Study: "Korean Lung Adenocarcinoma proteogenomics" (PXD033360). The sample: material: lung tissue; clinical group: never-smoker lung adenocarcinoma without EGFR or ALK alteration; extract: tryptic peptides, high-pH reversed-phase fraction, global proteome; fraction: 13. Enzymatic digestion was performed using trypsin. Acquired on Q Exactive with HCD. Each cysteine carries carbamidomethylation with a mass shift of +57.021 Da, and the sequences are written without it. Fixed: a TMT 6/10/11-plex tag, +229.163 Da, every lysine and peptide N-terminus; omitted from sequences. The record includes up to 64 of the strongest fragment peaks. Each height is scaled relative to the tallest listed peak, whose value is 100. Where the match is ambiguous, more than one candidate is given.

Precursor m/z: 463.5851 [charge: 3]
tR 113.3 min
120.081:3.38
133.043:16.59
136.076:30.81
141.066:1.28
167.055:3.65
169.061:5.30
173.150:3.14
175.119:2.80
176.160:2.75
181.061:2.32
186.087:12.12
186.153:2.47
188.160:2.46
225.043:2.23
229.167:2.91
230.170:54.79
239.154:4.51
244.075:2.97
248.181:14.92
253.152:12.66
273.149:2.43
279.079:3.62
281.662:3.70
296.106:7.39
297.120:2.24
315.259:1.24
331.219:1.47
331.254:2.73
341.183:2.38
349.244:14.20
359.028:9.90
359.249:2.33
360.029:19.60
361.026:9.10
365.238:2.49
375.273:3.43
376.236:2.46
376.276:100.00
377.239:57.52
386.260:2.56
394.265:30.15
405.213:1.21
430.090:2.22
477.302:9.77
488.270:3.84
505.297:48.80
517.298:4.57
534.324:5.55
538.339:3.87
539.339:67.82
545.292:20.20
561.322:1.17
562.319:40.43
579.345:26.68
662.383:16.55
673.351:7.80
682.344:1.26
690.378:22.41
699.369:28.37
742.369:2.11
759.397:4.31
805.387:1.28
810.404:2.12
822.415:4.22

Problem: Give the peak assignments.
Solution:
  376.276 y1+ +K
  539.339 y2+ +Y
  699.369 y3+ +C
  377.239 b1+ +F
  505.297 b2+ +Q
  562.319 b3+ +G
  690.378 b4+ +Q
  359.249 y1-NH3+
  682.344 y3-NH3+
  810.404 y4-NH3+
  488.270 b2-NH3+
  545.292 b3-NH3+
  673.351 b4-NH3+
  349.244 a1+
  477.302 a2+
  534.324 a3+
  662.383 a4+
  186.087 int(QG)
  120.081 immonium F
  133.043 immonium C(cam)
  136.076 immonium Y
  230.170 intact tag

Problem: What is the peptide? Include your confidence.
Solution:
#1 FQGQCYK - near certain, 99%